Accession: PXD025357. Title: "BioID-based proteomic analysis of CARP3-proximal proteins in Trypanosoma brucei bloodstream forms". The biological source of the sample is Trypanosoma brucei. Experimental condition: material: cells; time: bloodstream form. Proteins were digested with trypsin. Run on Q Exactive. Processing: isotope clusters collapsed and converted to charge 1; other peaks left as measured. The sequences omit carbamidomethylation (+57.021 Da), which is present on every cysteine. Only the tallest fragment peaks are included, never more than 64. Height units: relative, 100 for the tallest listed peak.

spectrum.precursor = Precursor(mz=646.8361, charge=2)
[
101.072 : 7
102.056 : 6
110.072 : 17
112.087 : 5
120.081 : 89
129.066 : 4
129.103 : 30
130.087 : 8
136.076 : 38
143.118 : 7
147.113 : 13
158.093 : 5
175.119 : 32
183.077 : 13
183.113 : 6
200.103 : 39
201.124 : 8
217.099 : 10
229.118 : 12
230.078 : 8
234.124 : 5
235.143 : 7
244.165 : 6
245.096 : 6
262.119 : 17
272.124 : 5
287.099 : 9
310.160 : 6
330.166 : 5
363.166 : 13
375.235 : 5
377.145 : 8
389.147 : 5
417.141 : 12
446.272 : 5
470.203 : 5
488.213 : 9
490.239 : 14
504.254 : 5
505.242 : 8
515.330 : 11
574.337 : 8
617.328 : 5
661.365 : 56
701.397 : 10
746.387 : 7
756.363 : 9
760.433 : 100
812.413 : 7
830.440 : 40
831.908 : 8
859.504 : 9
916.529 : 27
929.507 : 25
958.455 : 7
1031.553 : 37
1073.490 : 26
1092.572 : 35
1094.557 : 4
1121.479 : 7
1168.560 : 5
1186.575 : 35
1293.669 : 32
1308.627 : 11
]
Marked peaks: 175.119 -> y1, 375.235 -> y3, 446.272 -> y4, 574.337 -> y5, 661.365 -> y6, 760.433 -> y7, 859.504 -> y8, 916.529 -> y9, 1031.553 -> y10, 262.119 -> b2, 377.145 -> b3, 158.093 -> y1-NH3, 245.096 -> b2-NH3, 417.141 -> b4-NH3, 234.124 -> a2, 183.113 -> internal SL-H2O, 200.103 -> internal QA, 201.124 -> internal SL, 230.078 -> internal ND, 272.124 -> internal DGV, 287.099 -> internal NDG, 101.072 -> imm. Q, 112.087 -> imm. R-NH3, 120.081 -> imm. F
Interpretation: FNDGVVSQASLR
Confidence: 0.99
PTMs: none
Molecular formula: C55H89N17O19
Matched intensity: 49%
Bonds covered: 9 of 11
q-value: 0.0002
Taxon: Trypanosoma brucei
Neutral mass: 1291.658 Da
Order taken from the database: F1-N2, S10-L11